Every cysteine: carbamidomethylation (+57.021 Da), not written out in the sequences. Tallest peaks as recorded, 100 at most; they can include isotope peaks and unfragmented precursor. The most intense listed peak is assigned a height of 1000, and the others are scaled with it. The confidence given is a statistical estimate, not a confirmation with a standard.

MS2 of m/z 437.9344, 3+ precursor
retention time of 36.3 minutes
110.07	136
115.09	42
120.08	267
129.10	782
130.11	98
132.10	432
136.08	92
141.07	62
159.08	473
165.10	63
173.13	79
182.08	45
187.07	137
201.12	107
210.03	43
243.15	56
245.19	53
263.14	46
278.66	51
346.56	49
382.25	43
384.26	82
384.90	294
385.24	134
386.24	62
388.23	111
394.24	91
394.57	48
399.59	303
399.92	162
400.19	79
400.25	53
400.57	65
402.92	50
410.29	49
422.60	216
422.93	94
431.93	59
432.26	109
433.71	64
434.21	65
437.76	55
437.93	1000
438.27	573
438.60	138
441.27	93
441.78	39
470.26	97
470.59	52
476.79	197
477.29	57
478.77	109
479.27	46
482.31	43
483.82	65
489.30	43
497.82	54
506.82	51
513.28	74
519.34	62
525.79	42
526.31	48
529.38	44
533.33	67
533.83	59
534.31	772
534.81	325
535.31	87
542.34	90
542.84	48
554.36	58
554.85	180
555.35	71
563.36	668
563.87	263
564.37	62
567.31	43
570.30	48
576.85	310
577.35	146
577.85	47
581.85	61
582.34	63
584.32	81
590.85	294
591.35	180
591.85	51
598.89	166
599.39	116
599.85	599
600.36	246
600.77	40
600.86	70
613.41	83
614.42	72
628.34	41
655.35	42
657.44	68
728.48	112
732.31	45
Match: DAGRIAAQRKIL
Estimated confidence: very strong
Elemental formula: C56H102N20O16; Theoretical neutral mass: 1310.7783 Da; Error: +2.4 ppm; Share of listed intensity explained: 53%; Cleavages seen: 10 of 11; Protein match: Mitochondrial glutamate carrier 1 (SLC25A22, Q9H936); Position in protein: 133-144; Species: Homo sapiens; Precursor neutral mass: 1310.781 Da; Specificity: one end was not made by the enzyme; Order taken from the database: G3-R4
Peaks accounted for:
| m/z | ion |
|---|---|
| 132.10 | y1 |
| 245.19 | y2 |
| 529.38 | y4 |
| 657.44 | y5 |
| 728.48 | y6 |
| 563.36 | y10^2 |
| 598.89 | y11^2 |
| 399.59 | y11^3 |
| 187.07 | b2 |
| 400.19 | b4 |
| 513.28 | b5 |
| 584.32 | b6 |
| 655.35 | b7 |
| 470.26 | b9^2 |
| 534.31 | b10^2 |
| 590.85 | b11^2 |
| 554.85 | y10-NH3^2 |
| 525.79 | b10-NH3^2 |
| 581.85 | b11-H2O^2 |
| 582.34 | b11-NH3^2 |
| 159.08 | a2 |
| 431.93 | prec-H2O^3 |
| 432.26 | prec-NH3^3 |
| 437.93 | prec^3 |
| 399.92 | y11^3 M+1 |
| 438.27 | prec^3 M+1 |
| 438.60 | prec^3 M+2 |
| 534.81 | b10^2 M+1 |
| 535.31 | b10^2 M+2 |
| 555.35 | y10-NH3^2 M+1 |
| 563.87 | y10^2 M+1 |
| 564.37 | y10^2 M+2 |
| 591.35 | b11^2 M+1 |
| 591.85 | b11^2 M+2 |
| 599.39 | y11^2 M+1 |

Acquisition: organism=Homo sapiens. Conditions of this sample: material: prefrontal cortex, sarkosyl-insoluble filament extract; clinical group: FTLD-TDP type C; extract: sarkosyl-insoluble, chymotrypsin digest; fraction: 4. For digestion, chymotrypsin was used. Acquisition: HCD on Q Exactive Plus.